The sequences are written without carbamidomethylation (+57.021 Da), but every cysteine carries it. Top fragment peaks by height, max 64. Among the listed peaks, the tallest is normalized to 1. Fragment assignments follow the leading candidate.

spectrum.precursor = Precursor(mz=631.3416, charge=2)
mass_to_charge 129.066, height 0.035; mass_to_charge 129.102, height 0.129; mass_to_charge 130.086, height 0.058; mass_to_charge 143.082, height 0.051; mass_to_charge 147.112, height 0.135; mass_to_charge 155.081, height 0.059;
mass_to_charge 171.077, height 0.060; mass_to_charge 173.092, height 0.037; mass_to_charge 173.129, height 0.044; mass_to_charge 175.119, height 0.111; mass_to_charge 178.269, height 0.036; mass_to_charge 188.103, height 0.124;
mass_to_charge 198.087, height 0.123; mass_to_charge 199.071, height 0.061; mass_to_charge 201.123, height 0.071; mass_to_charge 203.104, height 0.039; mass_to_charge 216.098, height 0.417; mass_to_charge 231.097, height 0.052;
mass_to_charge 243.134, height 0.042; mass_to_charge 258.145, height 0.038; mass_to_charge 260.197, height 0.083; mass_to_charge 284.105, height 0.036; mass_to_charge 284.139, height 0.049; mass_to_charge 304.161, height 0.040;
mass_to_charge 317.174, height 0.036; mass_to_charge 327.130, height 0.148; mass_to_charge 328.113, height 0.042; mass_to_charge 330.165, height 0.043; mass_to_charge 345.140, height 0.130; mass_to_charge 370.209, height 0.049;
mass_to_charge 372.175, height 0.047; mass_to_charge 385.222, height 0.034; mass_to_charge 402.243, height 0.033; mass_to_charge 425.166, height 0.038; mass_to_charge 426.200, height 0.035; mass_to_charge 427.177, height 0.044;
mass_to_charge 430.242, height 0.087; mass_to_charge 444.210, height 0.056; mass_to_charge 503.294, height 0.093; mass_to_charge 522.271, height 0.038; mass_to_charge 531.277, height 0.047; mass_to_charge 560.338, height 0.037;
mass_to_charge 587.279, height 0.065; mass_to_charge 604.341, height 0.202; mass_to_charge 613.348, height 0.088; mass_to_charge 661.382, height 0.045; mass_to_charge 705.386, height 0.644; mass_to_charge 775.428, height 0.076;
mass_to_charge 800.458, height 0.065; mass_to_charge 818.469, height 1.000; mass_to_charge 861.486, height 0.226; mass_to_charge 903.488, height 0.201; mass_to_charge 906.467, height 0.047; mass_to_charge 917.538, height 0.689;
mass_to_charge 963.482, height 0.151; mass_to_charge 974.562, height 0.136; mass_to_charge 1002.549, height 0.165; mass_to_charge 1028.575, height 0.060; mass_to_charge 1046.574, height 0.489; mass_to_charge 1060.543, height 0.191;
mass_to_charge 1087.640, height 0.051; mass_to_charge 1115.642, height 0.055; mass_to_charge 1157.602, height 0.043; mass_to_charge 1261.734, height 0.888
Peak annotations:
- 175.12: y1
- 188.10: a2
- 198.09: b2-H2O
- 199.07: b2-NH3
- 203.10: internal TT
- 216.10: b2
- 231.10: internal TE
- 327.13: b3-H2O
- 328.11: b3-NH3
- 330.17: internal TEV
- 345.14: b3
- 385.22: y3-NH3
- 402.24: y3
- 426.20: b4-H2O
- 427.18: b4-NH3
- 444.21: b4
- 503.29: y4
- 604.34: y5
- 705.39: y6
- 800.46: y7-H2O
- 818.47: y7
- 917.54: y8
- 1028.58: y9-H2O
- 1046.57: y9
Candidates:
1) NTEVLTTTQVR 99%
Calculated monoisotopic mass: 1260.6674 Da
Precursor mass error: +1.0 ppm
Explained intensity: 55%
Precursor neutral mass: 1260.669 Da

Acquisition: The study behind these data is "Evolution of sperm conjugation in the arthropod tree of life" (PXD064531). Sample conditions: organism: Cuerna striata; material: spermatostyles (pooled from several males); extract: SDS-PAGE gel slice, in-gel tryptic digest; fraction: gel slice 3. The proteins had been digested by trypsin. Data were collected on Orbitrap Fusion Lumos.